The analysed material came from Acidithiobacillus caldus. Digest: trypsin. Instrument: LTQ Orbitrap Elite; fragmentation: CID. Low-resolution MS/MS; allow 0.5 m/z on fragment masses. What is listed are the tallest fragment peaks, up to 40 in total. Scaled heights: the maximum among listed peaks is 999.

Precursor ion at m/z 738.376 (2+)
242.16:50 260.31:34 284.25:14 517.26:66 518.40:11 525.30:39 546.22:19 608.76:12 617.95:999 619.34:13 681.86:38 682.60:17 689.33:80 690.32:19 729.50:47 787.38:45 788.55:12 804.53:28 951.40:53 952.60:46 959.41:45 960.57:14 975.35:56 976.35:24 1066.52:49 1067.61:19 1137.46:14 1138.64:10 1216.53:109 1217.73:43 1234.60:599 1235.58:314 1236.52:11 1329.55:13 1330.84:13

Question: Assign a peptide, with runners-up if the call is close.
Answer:
1) LKPADFDGDAADLK - firm, 99%

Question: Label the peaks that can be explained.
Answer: 260.31 = y2 | 517.26 = y5 | 689.33 = y7 | 804.53 = y8 | 951.40 = y9 | 1066.52 = y10 | 1234.60 = y12 | 617.95 = y12^2+ | 681.86 = y13^2+ | 525.30 = b5 | 959.41 = b9 | 1216.53 = b12 | 729.50 = precursor-18^2+ | 518.40 = y5 isotope | 690.32 = y7 isotope | 960.57 = b9 isotope | 1067.61 = y10 isotope | 1217.73 = b12 isotope | 1235.58 = y12 isotope

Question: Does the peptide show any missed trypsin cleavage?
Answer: It has none.